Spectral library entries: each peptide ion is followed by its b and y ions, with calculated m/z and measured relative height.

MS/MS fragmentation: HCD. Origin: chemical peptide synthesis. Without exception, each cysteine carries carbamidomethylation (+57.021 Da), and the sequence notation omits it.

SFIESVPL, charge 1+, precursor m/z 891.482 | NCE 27
229.15 (rel. 85) y2+
235.11 (rel. 64) b2+
348.19 (rel. 100) b3+
477.23 (rel. 56) b4+
564.27 (rel. 55) b5+
663.33 (rel. 29) b6+

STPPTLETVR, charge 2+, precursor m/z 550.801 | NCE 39
175.12 (rel. 18) y1+
189.09 (rel. 6) b2+
274.19 (rel. 3) y2+
375.24 (rel. 12) y3+
408.23 (rel. 47) y7++
456.76 (rel. 54) y8++
504.28 (rel. 15) y4+
617.36 (rel. 29) y5+
718.41 (rel. 44) y6+
815.46 (rel. 100) y7+
912.51 (rel. 27) y8+

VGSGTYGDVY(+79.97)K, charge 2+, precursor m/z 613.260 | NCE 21
147.11 (rel. 8) y1+
157.10 (rel. 28) b2+
244.13 (rel. 25) b3+
301.15 (rel. 9) b4+
390.14 (rel. 25) y2+
402.20 (rel. 20) b5+
412.66 (rel. 1) y6++
463.19 (rel. 4) y7++
489.21 (rel. 19) y3+
491.70 (rel. 5) y8++
535.22 (rel. 90) y9++
563.73 (rel. 63) y10++
565.26 (rel. 22) b6+
622.28 (rel. 1) b7+
661.26 (rel. 100) y5+
737.31 (rel. 10) b8+
824.32 (rel. 100) y6+
836.38 (rel. 8) b9+
925.37 (rel. 32) y7+
982.39 (rel. 47) y8+
1069.42 (rel. 46) y9+
1079.41 (rel. 20) b10+
1126.45 (rel. 56) y10+

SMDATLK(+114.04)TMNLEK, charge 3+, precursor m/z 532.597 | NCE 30
147.11 (rel. 24) y1+
219.08 (rel. 32) b2+
276.16 (rel. 15) y2+
334.11 (rel. 20) b3+
389.24 (rel. 10) y3+
405.14 (rel. 4) b4+
489.26 (rel. 30) y7++
503.28 (rel. 26) y4+
506.19 (rel. 5) b5+
545.80 (rel. 27) y8++
596.32 (rel. 20) y9++
631.84 (rel. 9) y10++
634.32 (rel. 33) y5+
689.36 (rel. 29) y11++
735.37 (rel. 100) y6+
754.88 (rel. 6) y12++
977.51 (rel. 50) y7+
1090.59 (rel. 15) y8+
1191.64 (rel. 5) y9+

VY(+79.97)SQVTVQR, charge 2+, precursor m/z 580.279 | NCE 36
175.12 (rel. 20) y1+
303.18 (rel. 15) y2+
343.11 (rel. 67) b2+
402.25 (rel. 14) y3+
430.14 (rel. 12) b3+
503.29 (rel. 58) y4+
558.20 (rel. 8) b4+
602.36 (rel. 38) y5+
657.26 (rel. 1) b5+
730.42 (rel. 20) y6+
817.45 (rel. 100) y7+
1060.48 (rel. 31) y8+

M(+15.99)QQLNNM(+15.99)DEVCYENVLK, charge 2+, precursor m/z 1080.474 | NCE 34
147.11 (rel. 17) y1+
260.20 (rel. 30) y2+
276.10 (rel. 76) b2+
359.27 (rel. 13) y3+
404.16 (rel. 100) b3+
473.31 (rel. 36) y4+
517.24 (rel. 16) b4+
602.35 (rel. 24) y5+
631.29 (rel. 7) b5+
765.41 (rel. 28) y6+
892.37 (rel. 2) b7+
925.44 (rel. 57) y7+
1024.51 (rel. 22) y8+
1153.56 (rel. 16) y9+
1268.58 (rel. 16) y10+
1415.62 (rel. 5) y11+
1529.66 (rel. 7) y12+
1643.70 (rel. 12) y13+
1756.79 (rel. 3) y14+

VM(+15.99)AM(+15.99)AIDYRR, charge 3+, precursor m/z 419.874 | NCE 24
175.12 (rel. 3) y1+
247.11 (rel. 11) b2+
247.65 (rel. 50) y3++
318.15 (rel. 2) b3+
397.22 (rel. 4) y6++
465.18 (rel. 2) b4+
470.74 (rel. 8) y7++
494.28 (rel. 5) y3+
506.26 (rel. 100) y8++
536.22 (rel. 2) b5+
579.77 (rel. 60) y9++
764.33 (rel. 1) b7+

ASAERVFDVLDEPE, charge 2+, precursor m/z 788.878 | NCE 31
148.06 (rel. 7) y1+
245.11 (rel. 100) y2+
374.16 (rel. 2) y3+
438.71 (rel. 1) b8++
488.25 (rel. 2) b9++
515.26 (rel. 2) b5+
614.33 (rel. 2) b6+
761.39 (rel. 3) b7+
876.42 (rel. 14) b8+
975.49 (rel. 11) b9+
1088.57 (rel. 8) b10+
1203.60 (rel. 19) b11+
1332.64 (rel. 32) b12+

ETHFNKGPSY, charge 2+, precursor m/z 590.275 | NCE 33
182.08 (rel. 14) y1+
269.11 (rel. 20) y2+
366.17 (rel. 44) y3+
368.16 (rel. 98) b3+
407.70 (rel. 4) b7++
423.19 (rel. 36) y4+
456.22 (rel. 16) b8++
475.23 (rel. 100) y8++
499.74 (rel. 14) b9++
515.22 (rel. 40) b4+
525.75 (rel. 24) y9++
551.28 (rel. 37) y5+
629.27 (rel. 24) b5+
665.33 (rel. 39) y6+
757.36 (rel. 14) b6+
812.39 (rel. 65) y7+
814.38 (rel. 23) b7+
949.45 (rel. 14) y8+
998.47 (rel. 3) b9+

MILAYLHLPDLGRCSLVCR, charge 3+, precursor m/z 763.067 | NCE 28
175.12 (rel. 3) y1+
245.13 (rel. 35) b2+
358.22 (rel. 23) b3+
429.25 (rel. 16) b4+
504.25 (rel. 1) y8++
560.79 (rel. 58) y9++
592.32 (rel. 11) b5+
666.83 (rel. 43) y11++
705.40 (rel. 6) b6+
723.37 (rel. 41) y12++
791.90 (rel. 100) y13++
842.46 (rel. 7) b7+
848.44 (rel. 56) y14++
929.97 (rel. 64) y15++
955.54 (rel. 12) b8+
965.49 (rel. 56) y16++
1022.03 (rel. 68) y17++
1078.58 (rel. 4) y18++
1120.57 (rel. 4) y9+
1167.62 (rel. 10) b10+

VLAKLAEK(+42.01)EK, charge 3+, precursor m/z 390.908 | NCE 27
147.11 (rel. 6) y1+
213.16 (rel. 11) b2+
276.16 (rel. 4) y2+
380.22 (rel. 1) y6++
444.26 (rel. 53) y7++
446.26 (rel. 15) y3+
479.78 (rel. 88) y8++
536.32 (rel. 90) y9++
575.30 (rel. 18) y4+
646.34 (rel. 68) y5+
759.42 (rel. 100) y6+
887.52 (rel. 15) y7+
958.56 (rel. 4) y8+

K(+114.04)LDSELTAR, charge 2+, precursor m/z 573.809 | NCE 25
175.12 (rel. 6) y1+
246.16 (rel. 5) y2+
347.20 (rel. 12) y3+
356.23 (rel. 30) b2+
460.29 (rel. 10) y4+
471.26 (rel. 15) b3+
558.29 (rel. 3) b4+
589.33 (rel. 6) y5+
676.36 (rel. 24) y6+
687.33 (rel. 5) b5+
791.39 (rel. 100) y7+
800.41 (rel. 6) b6+
901.46 (rel. 4) b7+
904.47 (rel. 21) y8+
972.50 (rel. 4) b8+

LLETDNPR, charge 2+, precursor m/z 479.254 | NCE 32
227.18 (rel. 13) b2+
386.21 (rel. 1) y3+
422.71 (rel. 1) y7++
501.24 (rel. 2) y4+
602.29 (rel. 25) y5+
731.33 (rel. 100) y6+
844.42 (rel. 28) y7+

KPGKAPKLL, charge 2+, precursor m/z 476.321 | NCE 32
132.10 (rel. 6) y1+
226.15 (rel. 32) b2+
245.19 (rel. 35) y2+
283.18 (rel. 8) b3+
290.18 (rel. 6) b6++
354.23 (rel. 28) b7++
363.75 (rel. 2) y7++
373.28 (rel. 4) y3+
410.77 (rel. 100) b8++
411.27 (rel. 47) b4+
412.27 (rel. 52) y8++
470.33 (rel. 30) y4+
482.31 (rel. 15) b5+
541.37 (rel. 9) y5+
579.36 (rel. 15) b6+
669.47 (rel. 3) y6+
707.46 (rel. 26) b7+
726.49 (rel. 19) y7+
820.54 (rel. 4) b8+
823.54 (rel. 67) y8+